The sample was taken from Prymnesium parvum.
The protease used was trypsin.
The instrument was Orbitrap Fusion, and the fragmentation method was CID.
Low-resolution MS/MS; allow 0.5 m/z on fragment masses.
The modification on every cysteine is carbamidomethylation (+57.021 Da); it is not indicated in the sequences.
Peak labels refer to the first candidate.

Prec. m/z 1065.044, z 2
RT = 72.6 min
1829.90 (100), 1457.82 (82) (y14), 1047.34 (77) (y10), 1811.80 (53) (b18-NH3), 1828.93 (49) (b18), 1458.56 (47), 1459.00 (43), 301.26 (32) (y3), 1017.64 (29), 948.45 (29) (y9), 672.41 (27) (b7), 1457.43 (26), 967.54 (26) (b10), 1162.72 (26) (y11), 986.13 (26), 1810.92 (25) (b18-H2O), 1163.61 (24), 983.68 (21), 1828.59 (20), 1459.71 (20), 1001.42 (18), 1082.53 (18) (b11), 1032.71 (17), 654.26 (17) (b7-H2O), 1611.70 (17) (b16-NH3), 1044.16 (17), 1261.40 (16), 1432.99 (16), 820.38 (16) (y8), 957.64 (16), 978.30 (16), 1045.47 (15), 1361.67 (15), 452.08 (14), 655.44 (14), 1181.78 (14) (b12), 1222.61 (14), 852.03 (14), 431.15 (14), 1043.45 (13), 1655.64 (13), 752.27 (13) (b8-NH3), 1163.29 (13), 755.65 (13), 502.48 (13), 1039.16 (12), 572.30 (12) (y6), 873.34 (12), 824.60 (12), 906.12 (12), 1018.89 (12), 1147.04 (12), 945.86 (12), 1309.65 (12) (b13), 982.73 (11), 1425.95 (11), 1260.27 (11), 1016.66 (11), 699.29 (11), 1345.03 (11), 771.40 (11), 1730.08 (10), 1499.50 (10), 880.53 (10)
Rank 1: GQSLASQPVVDVQTM[Oxidation]ATVPGK [0.90]
Formula: C90H153N25O32S
Calculated monoisotopic mass: 2128.0834 Da
Share of listed intensity explained: 40%
Backbone bonds with an ion: 7 of 20
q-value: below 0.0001
Taxon: Prymnesium parvum
Order not shown by the fragments: G1-Q7, P8-V10, T14-M15, A16-V18, P19-K21